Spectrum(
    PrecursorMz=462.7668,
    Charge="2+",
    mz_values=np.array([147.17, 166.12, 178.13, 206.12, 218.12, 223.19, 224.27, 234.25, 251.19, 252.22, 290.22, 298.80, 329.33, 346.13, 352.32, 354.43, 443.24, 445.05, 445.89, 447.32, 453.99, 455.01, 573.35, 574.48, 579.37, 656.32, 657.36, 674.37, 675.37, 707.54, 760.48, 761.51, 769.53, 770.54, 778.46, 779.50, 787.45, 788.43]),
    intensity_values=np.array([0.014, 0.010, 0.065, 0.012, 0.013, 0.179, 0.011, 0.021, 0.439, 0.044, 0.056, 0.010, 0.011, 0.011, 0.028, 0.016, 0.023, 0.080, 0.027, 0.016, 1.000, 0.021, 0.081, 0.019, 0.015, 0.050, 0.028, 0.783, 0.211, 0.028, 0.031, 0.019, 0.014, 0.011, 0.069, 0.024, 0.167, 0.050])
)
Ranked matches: {"HLTINQAK": "99%"}
Molecular formula: C40H69N13O12
Calculated monoisotopic mass: 923.5189 Da
Precursor mass error: +0.2 ppm
Matched intensity: 89%
Bond coverage: 6 of 7
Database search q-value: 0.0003
Observed mass: 923.519 Da
Stretches of unproven order: I4-N5
Interpreted peaks: precursor-H2O++ (453.99), y6 (674.37), b2 (251.19), y6 isotope (675.37), a2 (223.19), y7 (787.45), y5 (573.35), b7 (778.46), b5++ (290.22), y7 isotope (788.43), y6-H2O (656.32), b7-H2O (760.48), b6 (707.54), b3 (352.32), b7 isotope (779.50), y4-NH3 (443.24), y5 isotope (574.48), b4-H2O (447.32), b5 (579.37), y1 (147.17)

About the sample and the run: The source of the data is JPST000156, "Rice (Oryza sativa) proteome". The sample derives from Oryza sativa. Recorded for this sample: material: undifferentiated cultured cells; extract: tryptic digest. Protease for the digest: trypsin. Source instrument: LTQ Orbitrap. Fragments were measured at unit resolution, so match them within 0.5 m/z.